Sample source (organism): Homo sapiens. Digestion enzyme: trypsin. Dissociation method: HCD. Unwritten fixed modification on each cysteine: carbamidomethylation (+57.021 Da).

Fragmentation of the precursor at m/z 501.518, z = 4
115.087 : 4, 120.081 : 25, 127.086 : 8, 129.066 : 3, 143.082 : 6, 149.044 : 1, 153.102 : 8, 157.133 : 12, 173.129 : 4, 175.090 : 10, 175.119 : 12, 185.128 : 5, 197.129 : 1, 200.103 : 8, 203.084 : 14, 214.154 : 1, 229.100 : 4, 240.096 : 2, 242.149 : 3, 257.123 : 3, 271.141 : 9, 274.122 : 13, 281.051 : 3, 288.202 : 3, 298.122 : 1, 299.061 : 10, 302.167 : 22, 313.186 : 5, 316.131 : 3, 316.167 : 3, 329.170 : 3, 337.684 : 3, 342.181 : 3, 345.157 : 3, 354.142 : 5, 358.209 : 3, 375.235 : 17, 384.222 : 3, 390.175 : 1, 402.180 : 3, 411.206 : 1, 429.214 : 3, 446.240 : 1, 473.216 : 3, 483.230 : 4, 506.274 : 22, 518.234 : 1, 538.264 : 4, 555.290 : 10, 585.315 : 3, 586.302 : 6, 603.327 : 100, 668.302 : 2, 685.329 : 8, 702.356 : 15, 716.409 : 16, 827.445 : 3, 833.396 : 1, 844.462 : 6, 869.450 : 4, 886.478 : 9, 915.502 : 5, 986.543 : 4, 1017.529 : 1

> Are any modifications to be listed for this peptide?
No.

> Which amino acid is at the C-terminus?
Arginine, symbol R.

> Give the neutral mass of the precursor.
Subtract 1.00728 from the m/z and multiply the result by 4: 2002.043 Da.

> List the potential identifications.
- ALQQNFLAMAAQLPMSIR [0.99]

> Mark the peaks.
mz,ion
175.12,y1
288.20,y2
375.24,y3
506.27,y4
603.33,y5
302.17,y5++
716.41,y6
844.46,y7
915.50,y8
986.54,y9
185.13,b2
313.19,b3
555.29,b5
702.36,b6
886.48,b8
358.21,y3-NH3
585.32,y5-H2O
586.30,y5-NH3
827.45,y7-NH3
538.26,b5-NH3
685.33,b6-NH3
869.45,b8-NH3
157.13,a2
115.09,int. AA-CO
143.08,int. AA
175.09,int. AM-CO
200.10,int. AQ
203.08,int. AM
214.15,int. LQ-CO
229.10,int. PM
242.15,int. LQ
257.12,int. QQ
271.14,int. AAQ
274.12,int. AMA
298.12,int. PMS-H2O
316.13,int. PMS
316.17,int. LAM
345.16,int. AMAA
384.22,int. AAQL
390.18,int. QNF
402.18,int. MAAQ
429.21,int. LPMS
446.24,int. NFLA
518.23,int. QQNF
120.08,immonium F